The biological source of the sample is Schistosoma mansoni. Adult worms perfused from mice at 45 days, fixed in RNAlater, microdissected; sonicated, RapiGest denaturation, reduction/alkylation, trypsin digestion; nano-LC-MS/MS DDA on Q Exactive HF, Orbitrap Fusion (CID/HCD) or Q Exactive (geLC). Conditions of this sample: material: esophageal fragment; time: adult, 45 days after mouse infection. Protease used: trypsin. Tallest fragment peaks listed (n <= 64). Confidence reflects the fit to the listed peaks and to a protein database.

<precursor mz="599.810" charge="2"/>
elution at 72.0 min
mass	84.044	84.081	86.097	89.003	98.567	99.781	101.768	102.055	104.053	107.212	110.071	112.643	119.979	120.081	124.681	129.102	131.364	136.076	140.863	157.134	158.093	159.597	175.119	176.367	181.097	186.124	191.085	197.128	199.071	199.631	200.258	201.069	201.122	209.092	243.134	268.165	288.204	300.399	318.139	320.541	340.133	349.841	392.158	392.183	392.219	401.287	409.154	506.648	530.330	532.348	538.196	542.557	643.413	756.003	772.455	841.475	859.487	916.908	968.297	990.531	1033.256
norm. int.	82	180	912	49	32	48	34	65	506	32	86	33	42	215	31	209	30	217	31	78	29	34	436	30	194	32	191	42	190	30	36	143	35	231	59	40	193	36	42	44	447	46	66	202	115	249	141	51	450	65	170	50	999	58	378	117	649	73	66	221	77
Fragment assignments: 175.119 -> y1, 288.204 -> y2, 401.287 -> y3, 530.330 -> y4, 643.413 -> y5, 772.455 -> y6, 859.487 -> y7, 990.531 -> y8, 209.092 -> b2, 340.133 -> b3, 158.093 -> y1-NH3, 841.475 -> y7-H2O, 409.154 -> b4-H2O, 538.196 -> b5-H2O, 84.044 -> a1, 181.097 -> a2, 243.134 -> int(EL), 86.097 -> immonium L/I, 102.055 -> immonium E, 104.053 -> immonium M
Putative peptide: [Gln->pyro-Glu]-QPMSELELLR (confident)
Modifications: cyclisation to pyroglutamate on the N-terminus
Formula: C52H87N13O17S
Bond coverage: 8 of 9
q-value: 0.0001
From protein: Synaptosomal-associated protein (A0A3Q0KRU9)
Measured neutral mass: 1197.605 Da
Residues whose order the peaks leave open: Q1-P2